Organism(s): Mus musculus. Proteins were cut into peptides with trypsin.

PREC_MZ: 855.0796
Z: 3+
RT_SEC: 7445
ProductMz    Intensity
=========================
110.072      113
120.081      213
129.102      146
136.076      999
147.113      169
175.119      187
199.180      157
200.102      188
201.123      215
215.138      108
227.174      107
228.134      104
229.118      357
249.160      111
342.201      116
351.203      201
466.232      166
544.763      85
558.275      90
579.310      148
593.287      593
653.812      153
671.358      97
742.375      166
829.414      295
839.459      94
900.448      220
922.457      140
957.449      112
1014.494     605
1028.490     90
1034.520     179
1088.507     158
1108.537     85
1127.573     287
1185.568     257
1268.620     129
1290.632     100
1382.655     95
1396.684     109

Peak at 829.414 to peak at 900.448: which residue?
That is a gap of 71.034, so it matches alanine (A) (residue mass 71.037).

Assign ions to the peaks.
147.11 -> y1 | 351.20 -> y3 | 466.23 -> y4 | 579.31 -> y5 | 742.38 -> y6 | 829.41 -> y7 | 900.45 -> y8 | 1014.49 -> y9 | 1127.57 -> y10 | 1290.63 -> y11 | 229.12 -> b2 | 342.20 -> b3 | 558.28 -> b5 | 671.36 -> b6 | 957.45 -> b9 | 1028.49 -> b10 | 129.10 -> y1-H2O | 201.12 -> a2 | 228.13 -> internal-IN | 120.08 -> imm(F) | 136.08 -> imm(Y)

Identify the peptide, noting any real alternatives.
VELSEINGDAGSTYINASYIDGFK, high

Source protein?
Receptor-type tyrosine-protein phosphatase C (Ptprc, P06800), residues 683 to 706.

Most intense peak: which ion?
The m/z 136.076 peak is imm(Y), meaning the immonium ion of tyrosine.

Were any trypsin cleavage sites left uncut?
None were missed.